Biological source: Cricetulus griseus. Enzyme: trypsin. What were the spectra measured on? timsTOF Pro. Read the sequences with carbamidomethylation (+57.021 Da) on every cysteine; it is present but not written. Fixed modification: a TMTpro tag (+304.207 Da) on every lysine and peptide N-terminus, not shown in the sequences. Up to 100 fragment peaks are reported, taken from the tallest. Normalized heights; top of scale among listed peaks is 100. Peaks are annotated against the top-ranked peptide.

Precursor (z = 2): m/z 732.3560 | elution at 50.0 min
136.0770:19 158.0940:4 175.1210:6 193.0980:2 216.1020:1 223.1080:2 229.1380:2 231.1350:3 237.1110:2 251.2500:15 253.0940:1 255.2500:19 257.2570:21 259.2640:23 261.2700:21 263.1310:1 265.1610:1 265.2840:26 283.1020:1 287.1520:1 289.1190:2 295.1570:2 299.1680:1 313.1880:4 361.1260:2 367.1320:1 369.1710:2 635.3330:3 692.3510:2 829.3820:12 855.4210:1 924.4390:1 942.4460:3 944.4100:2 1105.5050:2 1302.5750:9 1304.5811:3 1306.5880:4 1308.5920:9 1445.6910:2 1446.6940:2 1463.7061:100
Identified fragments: y1 (175.12); y7 (829.38); y8 (944.41); b3 (635.33); b4 (692.35); b5 (855.42); b6 (942.45); b7 (1105.51); y1-NH3 (158.09); b6-H2O (924.44); parent (1463.71); imm(Y) (136.08)
What it could be:
#1 SQDGYSYPSR | 99%
Modified residues: only the fixed ones
Elemental formula: C57[13C]7H95N15[15N]2O22
Calculated monoisotopic mass: 1462.7013 Da
Mass error: -2.6 ppm
Matched intensity: 45%
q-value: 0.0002
Protein's organism: Cricetulus griseus